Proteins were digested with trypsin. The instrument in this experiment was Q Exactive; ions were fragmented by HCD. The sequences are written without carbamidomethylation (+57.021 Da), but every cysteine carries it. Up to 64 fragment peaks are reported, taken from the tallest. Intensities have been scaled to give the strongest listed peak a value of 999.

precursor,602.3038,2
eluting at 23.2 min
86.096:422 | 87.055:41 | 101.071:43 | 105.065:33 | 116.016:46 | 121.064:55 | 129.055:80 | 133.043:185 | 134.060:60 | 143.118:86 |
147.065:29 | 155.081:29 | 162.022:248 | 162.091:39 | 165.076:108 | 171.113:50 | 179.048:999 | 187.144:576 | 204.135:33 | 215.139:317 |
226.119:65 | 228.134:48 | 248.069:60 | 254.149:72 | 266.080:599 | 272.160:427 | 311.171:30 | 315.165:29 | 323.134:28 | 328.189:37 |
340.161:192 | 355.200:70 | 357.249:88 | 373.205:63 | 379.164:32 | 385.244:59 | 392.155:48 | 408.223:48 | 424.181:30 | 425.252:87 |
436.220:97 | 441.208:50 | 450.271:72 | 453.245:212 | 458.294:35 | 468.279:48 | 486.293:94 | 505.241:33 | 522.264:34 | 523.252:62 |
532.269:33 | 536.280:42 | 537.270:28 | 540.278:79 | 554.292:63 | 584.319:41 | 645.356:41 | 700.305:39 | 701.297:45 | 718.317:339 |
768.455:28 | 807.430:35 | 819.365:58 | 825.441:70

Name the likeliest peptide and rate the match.
TLGITPGANLSC - 99%

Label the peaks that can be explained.
179.048: y(1) +C; 266.080: y(2) +S; 379.164: y(3) +L; 718.317: y(7); 819.365: y(8) +T; 215.139: b(2) +TL; 272.160: b(3) +G; 385.244: b(4) +I; 486.293: b(5) +T; 825.441: b(9); 248.069: y(2)-18; 700.305: y(7)-18; 701.297: y(7)-17; 254.149: b(3)-18; 468.279: b(5)-18; 807.430: b(9)-18; 187.144: a(2); 357.249: a(4); 458.294: a(5); 143.118: int. LG-28; 155.081: int. PG; 171.113: int. LG; 226.119: int. PGA; 228.134: int. NL; 315.165: int. NLS; 340.161: int. PGAN; 453.245: int. PGANL; 540.278: int. PGANLS; 86.096: immonium L/I; 87.055: immonium N; 133.043: immonium C(cam)

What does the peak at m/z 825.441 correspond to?
For m/z 825.441, the assignment is b(9): the first 9 residues (TLGITPGAN), charge 1+.

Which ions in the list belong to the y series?
y1, y2, y3, y7 and y8.

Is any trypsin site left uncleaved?
No.

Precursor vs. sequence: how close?
m/z (calc) = 602.3055; error = -2.9 ppm.